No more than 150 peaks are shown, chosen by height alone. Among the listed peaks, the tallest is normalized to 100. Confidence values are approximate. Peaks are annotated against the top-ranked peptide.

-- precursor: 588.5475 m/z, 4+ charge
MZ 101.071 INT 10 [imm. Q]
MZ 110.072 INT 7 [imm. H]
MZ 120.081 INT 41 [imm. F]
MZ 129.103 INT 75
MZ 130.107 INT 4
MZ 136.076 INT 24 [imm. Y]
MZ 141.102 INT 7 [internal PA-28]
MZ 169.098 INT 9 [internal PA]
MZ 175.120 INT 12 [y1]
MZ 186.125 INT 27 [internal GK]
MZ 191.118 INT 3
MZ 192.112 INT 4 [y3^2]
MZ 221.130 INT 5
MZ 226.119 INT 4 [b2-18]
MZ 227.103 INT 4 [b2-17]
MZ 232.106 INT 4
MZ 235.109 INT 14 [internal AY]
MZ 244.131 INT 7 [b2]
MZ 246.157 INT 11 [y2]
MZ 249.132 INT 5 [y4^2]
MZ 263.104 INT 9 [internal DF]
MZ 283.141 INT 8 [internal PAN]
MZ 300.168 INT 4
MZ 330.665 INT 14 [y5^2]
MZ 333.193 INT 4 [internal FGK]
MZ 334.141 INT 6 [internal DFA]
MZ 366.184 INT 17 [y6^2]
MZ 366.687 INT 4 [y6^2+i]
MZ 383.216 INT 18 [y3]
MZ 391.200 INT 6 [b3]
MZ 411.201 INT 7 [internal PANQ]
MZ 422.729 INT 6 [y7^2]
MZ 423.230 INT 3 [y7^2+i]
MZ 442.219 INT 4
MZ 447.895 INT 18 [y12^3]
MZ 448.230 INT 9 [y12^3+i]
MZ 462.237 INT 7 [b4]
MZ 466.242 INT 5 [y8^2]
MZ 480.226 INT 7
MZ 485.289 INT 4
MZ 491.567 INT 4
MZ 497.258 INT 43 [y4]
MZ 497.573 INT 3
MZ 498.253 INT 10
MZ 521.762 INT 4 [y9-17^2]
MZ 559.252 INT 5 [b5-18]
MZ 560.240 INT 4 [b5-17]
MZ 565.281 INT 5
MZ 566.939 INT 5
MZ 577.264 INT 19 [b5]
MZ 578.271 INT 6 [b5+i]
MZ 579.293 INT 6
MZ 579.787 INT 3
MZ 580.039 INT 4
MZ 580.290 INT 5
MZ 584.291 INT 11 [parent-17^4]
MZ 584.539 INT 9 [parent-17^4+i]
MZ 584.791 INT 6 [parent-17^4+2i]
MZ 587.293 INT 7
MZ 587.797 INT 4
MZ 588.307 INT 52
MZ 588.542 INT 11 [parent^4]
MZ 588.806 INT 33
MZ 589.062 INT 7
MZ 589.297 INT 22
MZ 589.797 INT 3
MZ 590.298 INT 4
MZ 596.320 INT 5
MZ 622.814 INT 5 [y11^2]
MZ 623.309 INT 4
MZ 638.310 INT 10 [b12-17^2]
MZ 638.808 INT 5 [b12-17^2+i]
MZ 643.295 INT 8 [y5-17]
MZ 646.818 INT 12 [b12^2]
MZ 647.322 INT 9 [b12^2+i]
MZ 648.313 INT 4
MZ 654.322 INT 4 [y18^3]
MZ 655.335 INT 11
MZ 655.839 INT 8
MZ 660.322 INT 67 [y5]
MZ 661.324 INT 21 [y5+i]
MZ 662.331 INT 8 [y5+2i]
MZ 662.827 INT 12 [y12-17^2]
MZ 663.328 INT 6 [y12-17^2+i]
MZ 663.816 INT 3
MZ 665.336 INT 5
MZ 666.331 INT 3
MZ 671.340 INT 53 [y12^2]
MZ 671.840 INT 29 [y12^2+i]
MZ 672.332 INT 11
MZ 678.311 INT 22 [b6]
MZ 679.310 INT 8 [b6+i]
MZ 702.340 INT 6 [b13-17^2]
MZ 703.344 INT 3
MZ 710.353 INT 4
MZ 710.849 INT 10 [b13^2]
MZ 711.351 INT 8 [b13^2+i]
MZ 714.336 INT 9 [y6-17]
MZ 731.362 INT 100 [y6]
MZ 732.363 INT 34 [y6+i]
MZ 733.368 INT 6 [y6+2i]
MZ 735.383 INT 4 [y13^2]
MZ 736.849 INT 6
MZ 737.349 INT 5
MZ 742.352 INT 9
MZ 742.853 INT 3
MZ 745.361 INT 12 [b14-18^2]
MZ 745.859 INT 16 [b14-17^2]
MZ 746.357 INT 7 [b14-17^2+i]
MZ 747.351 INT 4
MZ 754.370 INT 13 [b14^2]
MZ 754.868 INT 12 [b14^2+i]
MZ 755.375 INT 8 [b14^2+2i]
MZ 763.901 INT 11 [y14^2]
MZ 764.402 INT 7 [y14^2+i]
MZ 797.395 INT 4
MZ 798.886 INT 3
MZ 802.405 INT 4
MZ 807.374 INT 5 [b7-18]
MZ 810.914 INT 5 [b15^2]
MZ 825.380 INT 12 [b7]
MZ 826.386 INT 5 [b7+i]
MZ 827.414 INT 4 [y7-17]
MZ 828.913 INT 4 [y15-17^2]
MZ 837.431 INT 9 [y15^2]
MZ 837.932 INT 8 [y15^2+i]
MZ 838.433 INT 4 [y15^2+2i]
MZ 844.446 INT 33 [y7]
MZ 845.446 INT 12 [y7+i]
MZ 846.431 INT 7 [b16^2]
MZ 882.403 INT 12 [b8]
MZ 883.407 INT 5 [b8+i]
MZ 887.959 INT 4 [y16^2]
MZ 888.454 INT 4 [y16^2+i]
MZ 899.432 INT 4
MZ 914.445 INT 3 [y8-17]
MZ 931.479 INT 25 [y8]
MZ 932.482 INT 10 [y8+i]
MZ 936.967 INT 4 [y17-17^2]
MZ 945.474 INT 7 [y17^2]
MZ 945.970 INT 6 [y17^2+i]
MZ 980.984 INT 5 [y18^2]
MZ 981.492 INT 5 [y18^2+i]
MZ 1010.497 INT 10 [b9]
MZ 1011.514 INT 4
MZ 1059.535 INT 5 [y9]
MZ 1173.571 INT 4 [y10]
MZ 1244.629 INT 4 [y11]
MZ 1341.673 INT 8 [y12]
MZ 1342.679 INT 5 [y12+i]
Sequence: KDFADTFGKPANQSLAYNHAR
Reliability: confident
Modifications: none
Elemental formula: C104H155N31O32
Calculated monoisotopic mass: 2350.1454 Da
Matched intensity: 76%
Source protein: F420-non-reducing hydrogenase subunit alpha (vhuA, Q6LWL5)
Residues: 310-330
Observed mass: 2350.161 Da

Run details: The study's record names Nitratidesulfovibrio vulgaris str. Hildenborough and Methanococcus maripaludis S2. The protein sample was treated with trypsin for digestion. For these measurements the instrument was Orbitrap Exploris 480 and fragmentation was done by HCD.